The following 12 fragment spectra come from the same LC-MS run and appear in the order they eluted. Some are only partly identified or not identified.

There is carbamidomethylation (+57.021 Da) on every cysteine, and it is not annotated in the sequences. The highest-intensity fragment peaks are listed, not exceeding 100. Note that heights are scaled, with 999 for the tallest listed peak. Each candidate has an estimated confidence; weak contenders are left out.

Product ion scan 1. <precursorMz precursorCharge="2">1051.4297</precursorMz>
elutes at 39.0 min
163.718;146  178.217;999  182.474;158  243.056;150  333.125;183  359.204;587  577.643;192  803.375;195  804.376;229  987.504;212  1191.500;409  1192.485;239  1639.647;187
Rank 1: TCAESDFVCNNGQCVPSR as its M+1 isotope - 0.60
Matched peaks:
333.13 b3
359.20 y3
803.38 y7
804.38 y7 13C
1191.50 y10

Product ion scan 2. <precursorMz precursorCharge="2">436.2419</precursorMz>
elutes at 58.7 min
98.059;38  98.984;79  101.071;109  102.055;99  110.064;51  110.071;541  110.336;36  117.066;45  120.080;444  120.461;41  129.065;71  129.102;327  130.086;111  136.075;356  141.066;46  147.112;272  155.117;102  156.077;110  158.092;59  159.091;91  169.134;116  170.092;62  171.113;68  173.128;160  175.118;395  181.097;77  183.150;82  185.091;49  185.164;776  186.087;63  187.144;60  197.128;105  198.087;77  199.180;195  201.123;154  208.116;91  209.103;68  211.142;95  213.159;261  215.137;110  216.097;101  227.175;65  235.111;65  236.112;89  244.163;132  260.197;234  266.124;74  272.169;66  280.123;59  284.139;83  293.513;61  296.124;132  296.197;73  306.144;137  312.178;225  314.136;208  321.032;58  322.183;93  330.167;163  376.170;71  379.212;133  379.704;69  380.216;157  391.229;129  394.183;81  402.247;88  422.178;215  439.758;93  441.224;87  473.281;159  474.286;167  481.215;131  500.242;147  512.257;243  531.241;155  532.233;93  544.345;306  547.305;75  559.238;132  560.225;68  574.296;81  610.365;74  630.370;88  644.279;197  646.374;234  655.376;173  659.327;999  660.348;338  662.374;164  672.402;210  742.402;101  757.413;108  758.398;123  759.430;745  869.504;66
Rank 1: LVFAEHR - 0.99
Matched peaks:
102.06 imm E
110.07 imm H
120.08 imm F
158.09 y1-NH3
175.12 y1
185.16 a2
213.16 b2
312.18 y2
330.17 y5 2+
379.70 y6 2+
441.22 y3
512.26 y4
659.33 y5
758.40 y6

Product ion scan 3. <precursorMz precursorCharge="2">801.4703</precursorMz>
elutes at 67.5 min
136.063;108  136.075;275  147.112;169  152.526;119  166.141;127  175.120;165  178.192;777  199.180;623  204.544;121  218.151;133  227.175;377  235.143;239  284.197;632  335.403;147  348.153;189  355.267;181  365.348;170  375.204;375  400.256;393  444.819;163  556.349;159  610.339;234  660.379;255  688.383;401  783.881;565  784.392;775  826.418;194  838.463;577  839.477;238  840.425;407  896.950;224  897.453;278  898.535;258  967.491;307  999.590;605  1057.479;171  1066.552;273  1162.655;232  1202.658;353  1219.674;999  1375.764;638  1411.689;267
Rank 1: LIGVGYTQTLRPGVK - 0.99
Matched peaks:
136.08 imm Y
147.11 y1
199.18 a2
227.18 b2
284.20 b3
400.26 y4
556.35 y5
610.34 y11 2+
688.38 y13 2+
898.54 y8
999.59 y9
1162.66 y10
1202.66 y11-NH3
1219.67 y11
1375.76 y13

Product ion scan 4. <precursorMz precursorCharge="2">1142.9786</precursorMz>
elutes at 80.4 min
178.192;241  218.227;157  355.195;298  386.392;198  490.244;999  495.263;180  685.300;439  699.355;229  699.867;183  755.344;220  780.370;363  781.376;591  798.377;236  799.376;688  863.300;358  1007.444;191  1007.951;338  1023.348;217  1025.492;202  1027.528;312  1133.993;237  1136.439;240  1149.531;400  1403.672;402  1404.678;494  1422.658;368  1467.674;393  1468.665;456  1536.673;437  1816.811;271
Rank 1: CQ(-nh3)PNEHNCLGTELCVPMSR - 0.35 / CQPN(-nh3)EHNCLGTELCVPMSR - 0.05
Matched peaks (top candidate):
490.24 y4
863.30 b7
1007.44 y17 2+
1007.95 y17 2+ 13C
1023.35 b8
1133.99 precursor-H2O 2+
1136.44 b9
1149.53 y10
1422.66 y12
1536.67 y13

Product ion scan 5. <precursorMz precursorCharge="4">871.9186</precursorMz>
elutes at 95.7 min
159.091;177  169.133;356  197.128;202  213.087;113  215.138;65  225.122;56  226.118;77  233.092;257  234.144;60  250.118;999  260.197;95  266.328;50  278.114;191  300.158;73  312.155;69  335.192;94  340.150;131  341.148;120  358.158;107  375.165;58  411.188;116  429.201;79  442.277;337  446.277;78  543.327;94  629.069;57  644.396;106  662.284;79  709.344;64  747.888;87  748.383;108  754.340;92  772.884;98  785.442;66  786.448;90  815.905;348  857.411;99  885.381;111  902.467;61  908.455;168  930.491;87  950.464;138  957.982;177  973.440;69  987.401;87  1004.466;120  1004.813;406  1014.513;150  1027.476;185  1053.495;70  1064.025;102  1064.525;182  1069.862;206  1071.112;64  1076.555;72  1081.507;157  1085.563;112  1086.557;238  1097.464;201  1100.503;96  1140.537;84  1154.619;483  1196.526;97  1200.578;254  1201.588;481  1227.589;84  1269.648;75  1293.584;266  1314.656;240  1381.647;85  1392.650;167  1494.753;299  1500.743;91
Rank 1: NYPVPVRDDGNMPDVPSHPQDPQGPSLEWLK - 0.90
Matched peaks:
159.09 imm W
250.12 a2
260.20 y2
278.11 b2
312.16 int(PDV)
341.15 int(PQD)
375.17 b3
446.28 y3
747.89 y13 2+
748.38 y13 2+ 13C
908.46 y16 2+
957.98 y17 2+
1004.47 y27 3+
1064.03 y19 2+
1064.53 y19 2+ 13C
1069.86 y29 3+
1154.62 y10
1227.59 b11
1269.65 y11
1494.75 y13

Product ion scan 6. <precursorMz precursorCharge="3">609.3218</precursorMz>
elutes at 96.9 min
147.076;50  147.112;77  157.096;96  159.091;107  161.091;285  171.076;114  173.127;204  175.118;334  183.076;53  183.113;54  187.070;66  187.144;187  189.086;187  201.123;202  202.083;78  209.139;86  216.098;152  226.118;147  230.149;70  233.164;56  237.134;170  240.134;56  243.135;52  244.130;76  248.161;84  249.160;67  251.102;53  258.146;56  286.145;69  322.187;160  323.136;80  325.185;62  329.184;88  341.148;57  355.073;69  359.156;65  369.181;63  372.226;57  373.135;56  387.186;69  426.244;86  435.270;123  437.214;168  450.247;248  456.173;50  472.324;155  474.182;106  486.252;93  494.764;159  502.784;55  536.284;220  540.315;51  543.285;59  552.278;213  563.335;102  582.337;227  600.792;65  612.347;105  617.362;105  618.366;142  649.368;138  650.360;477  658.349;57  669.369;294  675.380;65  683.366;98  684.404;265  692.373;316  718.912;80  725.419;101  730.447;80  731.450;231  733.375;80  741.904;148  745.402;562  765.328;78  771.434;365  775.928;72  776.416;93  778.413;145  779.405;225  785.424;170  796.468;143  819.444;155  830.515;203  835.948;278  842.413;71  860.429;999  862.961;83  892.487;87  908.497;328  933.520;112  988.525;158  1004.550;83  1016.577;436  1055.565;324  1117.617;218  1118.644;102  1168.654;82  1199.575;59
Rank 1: TSSNVGYLAHAIHQVTK - 0.90
Matched peaks:
147.11 y1
161.09 a2
171.08 b2-H2O
189.09 b2
230.15 y2-H2O
248.16 y2
373.14 b4-NH3
502.78 y9 2+
612.35 y5
669.37 y12 2+
718.91 y13 2+
725.42 y6
775.93 y14 2+
796.47 y7
819.44 y15 2+
862.96 y16 2+
933.52 y8
1004.55 y9

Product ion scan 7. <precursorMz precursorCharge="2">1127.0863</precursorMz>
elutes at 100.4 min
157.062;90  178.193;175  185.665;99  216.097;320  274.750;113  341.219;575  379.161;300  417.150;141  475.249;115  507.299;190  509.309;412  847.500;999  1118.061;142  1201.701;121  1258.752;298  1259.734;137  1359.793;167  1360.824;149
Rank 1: SQYVCQQTGLQIPQLPAPPK - 0.90
Matched peaks:
216.10 b2
341.22 y3
379.16 b3
509.31 y5
847.50 y8
1258.75 y12
1359.79 y13

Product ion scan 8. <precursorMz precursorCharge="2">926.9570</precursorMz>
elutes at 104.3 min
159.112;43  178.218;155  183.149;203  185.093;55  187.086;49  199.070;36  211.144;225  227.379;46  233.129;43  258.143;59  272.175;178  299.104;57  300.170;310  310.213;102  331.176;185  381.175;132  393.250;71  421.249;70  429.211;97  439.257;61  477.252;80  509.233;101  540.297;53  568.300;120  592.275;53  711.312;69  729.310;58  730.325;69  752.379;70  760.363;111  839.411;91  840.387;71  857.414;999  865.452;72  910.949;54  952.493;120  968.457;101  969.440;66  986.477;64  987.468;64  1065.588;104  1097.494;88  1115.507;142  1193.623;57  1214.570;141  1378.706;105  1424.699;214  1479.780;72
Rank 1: LWEPLVEEPPADQW(ox)K - 0.75
Matched peaks:
183.15 int(PL-CO)
211.14 int(PL)
272.18 a2
300.17 b2
310.21 int(PLV)
331.18 y2-H2O
381.18 int(PPAD)
429.21 b3
439.26 int(EPLV)
477.25 y3
509.23 int(PPADQ)
568.30 int(PLVEE)
592.28 y4
711.31 int(PPADQW(ox))
760.36 y6
839.41 y7-H2O
840.39 y7-NH3
857.41 y7
968.46 y8-H2O
969.44 y8-NH3
986.48 y8
1097.49 y9-H2O
1115.51 y9
1214.57 y10
1424.70 y12

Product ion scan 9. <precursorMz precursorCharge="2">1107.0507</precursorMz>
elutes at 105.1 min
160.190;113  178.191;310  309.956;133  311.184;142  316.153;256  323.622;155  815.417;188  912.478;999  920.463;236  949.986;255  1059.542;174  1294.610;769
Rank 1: SLDITTSTTAYFPPGATLNN(deam)K - 0.50 / SLDITTSTTAYFPPGATLN(deam)NK - 0.30
Matched peaks (top candidate):
316.15 b3
815.42 y8
912.48 y9
920.46 b9
1059.54 y10

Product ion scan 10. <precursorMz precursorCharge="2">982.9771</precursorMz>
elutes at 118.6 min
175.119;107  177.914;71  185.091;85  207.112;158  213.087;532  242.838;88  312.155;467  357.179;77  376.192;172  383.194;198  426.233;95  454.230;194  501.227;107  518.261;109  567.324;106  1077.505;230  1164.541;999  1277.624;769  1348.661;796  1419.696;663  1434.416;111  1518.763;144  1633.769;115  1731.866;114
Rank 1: AYPDVAALSD(-h2o)GYWVVSNR - 0.80
Matched peaks:
175.12 y1
185.09 int(PD-CO)
207.11 a2
213.09 int(PD)
312.16 int(PDV)
357.18 int(DVAA)
376.19 y3
383.19 int(PDVA)
454.23 int(PDVAA)
1077.51 y9
1164.54 y10
1277.62 y11
1348.66 y12
1419.70 y13
1518.76 y14

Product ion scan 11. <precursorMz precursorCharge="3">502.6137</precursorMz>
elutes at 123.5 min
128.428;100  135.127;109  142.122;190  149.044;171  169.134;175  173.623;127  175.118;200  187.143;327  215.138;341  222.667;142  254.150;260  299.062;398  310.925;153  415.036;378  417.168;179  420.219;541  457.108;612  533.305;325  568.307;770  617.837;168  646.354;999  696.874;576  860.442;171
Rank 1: LTGVPAALDLITSGR and a sodium ion in place of a proton (+21.982 Da), position not fixed by the fragments - 0.90
Matched peaks:
175.12 y1
187.14 a2
215.14 b2
254.15 b3-H2O
420.22 y4
533.31 y5
568.31 y11 2+
617.84 y12 2+
646.35 y13 2+
696.87 y14 2+
860.44 b9

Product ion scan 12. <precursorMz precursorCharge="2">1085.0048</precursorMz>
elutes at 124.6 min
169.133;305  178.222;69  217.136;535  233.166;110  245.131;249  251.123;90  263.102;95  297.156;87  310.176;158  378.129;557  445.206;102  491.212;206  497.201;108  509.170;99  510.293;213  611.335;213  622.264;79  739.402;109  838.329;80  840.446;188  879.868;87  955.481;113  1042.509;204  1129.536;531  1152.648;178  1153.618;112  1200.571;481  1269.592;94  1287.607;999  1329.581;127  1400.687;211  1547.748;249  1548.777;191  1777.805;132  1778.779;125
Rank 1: LMFN(deam)DFLSASSDTQTSLYK - 0.95
Matched peaks:
217.14 a2
245.13 b2
263.10 int(FN(deam))
310.18 y2
378.13 int(FN(deam)D)
491.21 int(N(deam)DFL)
509.17 int(MFN(deam)D)
510.29 y4
611.34 y5
622.26 b5
739.40 y6
840.45 y7
955.48 y8
1042.51 y9
1129.54 y10
1200.57 y11
1269.59 y12-H2O
1287.61 y12
1329.58 b12
1400.69 y13
1547.75 y14
1777.81 y16

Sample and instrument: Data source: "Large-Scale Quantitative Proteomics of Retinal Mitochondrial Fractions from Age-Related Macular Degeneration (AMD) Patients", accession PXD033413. Sample origin: Homo sapiens. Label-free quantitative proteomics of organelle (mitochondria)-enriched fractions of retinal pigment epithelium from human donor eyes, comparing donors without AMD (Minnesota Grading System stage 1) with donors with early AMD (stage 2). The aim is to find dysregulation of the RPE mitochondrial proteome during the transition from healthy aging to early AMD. Experimental condition: material: retinal pigment epithelium, organelle-enriched fraction; clinical group: no AMD (Minnesota Grading System stage 1). Cleaved with trypsin. Acquisition instrument: Orbitrap Fusion Lumos.